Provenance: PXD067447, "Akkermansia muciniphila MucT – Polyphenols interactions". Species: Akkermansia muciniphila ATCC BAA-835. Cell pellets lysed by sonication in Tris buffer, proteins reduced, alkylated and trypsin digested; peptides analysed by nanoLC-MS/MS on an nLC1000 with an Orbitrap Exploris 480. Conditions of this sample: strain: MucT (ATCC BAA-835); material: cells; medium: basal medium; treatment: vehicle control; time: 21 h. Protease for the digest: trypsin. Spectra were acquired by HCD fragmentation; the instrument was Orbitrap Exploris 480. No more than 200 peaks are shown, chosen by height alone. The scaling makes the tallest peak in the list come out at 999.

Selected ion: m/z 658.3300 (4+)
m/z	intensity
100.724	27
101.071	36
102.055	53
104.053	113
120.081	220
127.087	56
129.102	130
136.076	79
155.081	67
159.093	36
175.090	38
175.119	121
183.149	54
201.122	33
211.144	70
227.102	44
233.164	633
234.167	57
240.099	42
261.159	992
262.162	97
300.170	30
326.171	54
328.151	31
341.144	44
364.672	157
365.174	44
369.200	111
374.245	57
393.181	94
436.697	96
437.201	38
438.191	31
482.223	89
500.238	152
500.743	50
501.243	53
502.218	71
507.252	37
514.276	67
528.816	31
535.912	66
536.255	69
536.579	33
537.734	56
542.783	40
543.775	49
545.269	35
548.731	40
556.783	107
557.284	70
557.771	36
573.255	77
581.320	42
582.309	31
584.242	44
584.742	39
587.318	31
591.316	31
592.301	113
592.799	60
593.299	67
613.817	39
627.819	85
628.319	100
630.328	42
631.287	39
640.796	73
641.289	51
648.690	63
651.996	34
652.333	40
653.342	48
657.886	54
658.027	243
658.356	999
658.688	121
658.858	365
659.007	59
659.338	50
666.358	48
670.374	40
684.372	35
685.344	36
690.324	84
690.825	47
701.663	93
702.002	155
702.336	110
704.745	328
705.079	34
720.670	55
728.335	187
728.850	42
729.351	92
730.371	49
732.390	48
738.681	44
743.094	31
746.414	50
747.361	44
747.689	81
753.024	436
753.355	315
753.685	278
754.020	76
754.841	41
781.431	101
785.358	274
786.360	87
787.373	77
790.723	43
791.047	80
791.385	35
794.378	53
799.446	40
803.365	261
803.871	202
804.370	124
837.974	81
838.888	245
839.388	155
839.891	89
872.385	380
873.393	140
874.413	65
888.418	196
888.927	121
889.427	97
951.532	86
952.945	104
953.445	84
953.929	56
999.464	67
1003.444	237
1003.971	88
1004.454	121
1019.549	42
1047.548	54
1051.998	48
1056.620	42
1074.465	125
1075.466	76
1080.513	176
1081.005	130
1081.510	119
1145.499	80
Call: none found
Precursor neutral mass: 2629.291 Da